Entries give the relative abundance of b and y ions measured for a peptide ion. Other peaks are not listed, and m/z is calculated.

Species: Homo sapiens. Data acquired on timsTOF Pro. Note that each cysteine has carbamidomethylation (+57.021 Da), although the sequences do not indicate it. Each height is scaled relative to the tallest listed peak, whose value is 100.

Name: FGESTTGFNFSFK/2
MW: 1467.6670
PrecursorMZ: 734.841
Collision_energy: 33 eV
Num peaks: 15
294.181 62 y2
334.140 75 b3
381.213 100 y3
421.172 76 b4
522.219 68 b5
528.282 54 y4
623.267 79 b6
642.325 45 y5
789.393 56 y6
827.357 24 b8
846.414 60 y7
947.462 38 y8
1048.510 36 y9
1135.542 31 y10
1321.606 29 y12

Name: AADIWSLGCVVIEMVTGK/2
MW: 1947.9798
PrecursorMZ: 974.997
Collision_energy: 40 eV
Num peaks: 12
305.182 85 y3
371.193 100 b4
404.250 60 y4
535.291 68 y5
644.304 70 b6
757.388 62 b7
777.417 43 y7
876.486 42 y8
974.440 45 b9
975.554 74 y9
1192.606 63 y11
1392.723 80 y13

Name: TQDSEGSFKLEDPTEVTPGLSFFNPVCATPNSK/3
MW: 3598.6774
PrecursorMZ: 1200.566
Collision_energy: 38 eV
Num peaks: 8
445.241 40 y4
546.288 33 y5
617.325 34 y6
868.427 42 y16++
918.951 38 y17++
973.477 15 y9
1183.555 100 b22++
1189.570 24 y22++

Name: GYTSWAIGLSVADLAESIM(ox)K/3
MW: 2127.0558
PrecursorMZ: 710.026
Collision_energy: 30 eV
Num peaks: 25
294.148 61 y2
322.140 42 b3
407.232 84 y3
494.264 14 y4
497.250 48 y9++
546.784 38 y10++
595.251 23 b5
623.307 42 y5
646.842 49 y12++
666.288 12 b6
675.353 40 y13++
694.344 100 y6
731.895 44 y14++
779.372 39 b7
807.428 29 y7
836.394 37 b8
860.453 42 y16++
922.455 37 y8
949.478 26 b9
954.493 59 y18++
993.492 38 y9
1036.510 4 b10
1092.561 33 y10
1179.593 27 y11
1349.698 30 y13

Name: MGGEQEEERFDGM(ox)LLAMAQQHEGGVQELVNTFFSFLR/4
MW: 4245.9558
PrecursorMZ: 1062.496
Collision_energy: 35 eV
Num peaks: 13
288.203 50 y2
522.303 18 y4
669.372 53 y5
686.867 100 y11++
816.440 49 y6
905.393 65 b16++
917.488 74 y7
1006.432 55 b18++
1031.531 50 y8
1130.599 64 y9
1219.600 65 y21++
1255.118 49 y22++
1502.647 74 b27++

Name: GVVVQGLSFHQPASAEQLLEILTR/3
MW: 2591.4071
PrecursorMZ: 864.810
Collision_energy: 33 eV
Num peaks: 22
256.166 86 b3
355.234 56 b4
389.251 57 y3
483.293 90 b5
502.335 52 y4
540.314 31 b6
557.827 45 y9++
631.377 35 y5
653.398 61 b7
720.906 50 y13++
744.461 26 y6
853.465 56 y15++
857.545 29 y7
868.442 100 b17++
981.526 56 b19++
985.604 49 y8
1046.047 48 b20++
1055.568 20 y19++
1119.598 54 y20++
1169.132 55 y21++
1185.684 28 y10
1218.666 48 y22++

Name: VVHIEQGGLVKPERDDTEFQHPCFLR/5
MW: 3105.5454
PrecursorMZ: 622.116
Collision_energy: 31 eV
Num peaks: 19
298.155 53 y4++
336.203 22 b3
346.681 70 y5++
415.211 35 y6++
435.271 41 y3
449.287 60 b4
578.330 36 b5
595.302 38 y4
667.819 48 y10++
692.355 60 y5
706.388 77 b6
725.333 100 y11++
763.410 35 b7
820.431 23 b8
829.414 29 y6
933.515 15 b9
973.944 63 y15++
1032.584 26 b10
1075.547 79 b19++

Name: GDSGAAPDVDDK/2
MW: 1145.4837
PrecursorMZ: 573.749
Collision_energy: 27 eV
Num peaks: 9
260.088 75 b3
388.146 59 b5
459.183 100 b6
591.262 53 y5
688.315 98 y6
759.352 62 y7
830.389 84 y8
887.411 81 y9
974.443 26 y10

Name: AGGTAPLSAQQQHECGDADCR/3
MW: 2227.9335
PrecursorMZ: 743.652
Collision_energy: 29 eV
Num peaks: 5
521.214 100 y4
568.309 60 b7
831.323 88 y14++
936.392 73 y16++
971.910 76 y17++

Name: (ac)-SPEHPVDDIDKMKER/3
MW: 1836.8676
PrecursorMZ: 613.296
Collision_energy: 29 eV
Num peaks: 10
247.106 100 b4++
345.166 65 b6++
356.145 89 b3
493.204 47 b4
590.257 37 b5
673.343 57 y11++
689.325 35 b6
741.872 50 y12++
806.393 40 y13++
832.385 97 b14++

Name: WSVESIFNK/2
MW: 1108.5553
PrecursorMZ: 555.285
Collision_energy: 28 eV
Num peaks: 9
274.119 48 b2
408.224 100 y3
521.308 19 y4
589.262 29 b5
608.340 42 y5
702.346 55 b6
737.383 40 y6
836.451 46 y7
923.483 49 y8